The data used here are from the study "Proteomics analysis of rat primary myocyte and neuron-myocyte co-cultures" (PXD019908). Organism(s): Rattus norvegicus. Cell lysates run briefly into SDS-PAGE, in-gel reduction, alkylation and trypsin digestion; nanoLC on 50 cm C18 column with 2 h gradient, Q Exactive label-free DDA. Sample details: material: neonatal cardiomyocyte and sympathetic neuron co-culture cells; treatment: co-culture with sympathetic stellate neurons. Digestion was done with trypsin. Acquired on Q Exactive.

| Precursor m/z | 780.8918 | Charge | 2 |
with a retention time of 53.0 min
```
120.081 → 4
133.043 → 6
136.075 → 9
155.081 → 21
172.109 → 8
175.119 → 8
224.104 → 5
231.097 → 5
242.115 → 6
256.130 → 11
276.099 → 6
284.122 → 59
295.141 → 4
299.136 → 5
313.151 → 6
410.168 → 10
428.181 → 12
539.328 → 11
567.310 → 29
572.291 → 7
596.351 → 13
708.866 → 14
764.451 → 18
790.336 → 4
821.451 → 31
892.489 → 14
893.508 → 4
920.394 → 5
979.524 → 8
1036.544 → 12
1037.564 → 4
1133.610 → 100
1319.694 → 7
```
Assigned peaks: 175.12 -> y1, 539.33 -> y5, 596.35 -> y6, 764.45 -> y8, 821.45 -> y9, 892.49 -> y10, 979.52 -> y11, 1036.54 -> y12, 1133.61 -> y13, 567.31 -> y13(2+), 1319.69 -> y15, 708.87 -> y16(2+), 242.12 -> b3, 299.14 -> b4, 428.18 -> b5, 224.10 -> b3-18, 410.17 -> b5-18, 155.08 -> int(PG), 284.12 -> int(PGE), 313.15 -> int(PGSA)
Match: GSPGEPGSAGPAGPPGLR
Estimated confidence: confident, 99%
Mods: none
Formula: C66H105N21O23
Precursor mass error: -0.1 ppm
Explained intensity: 83%
Cleavages seen: 12 of 17
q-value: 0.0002
Protein's organism: Rattus norvegicus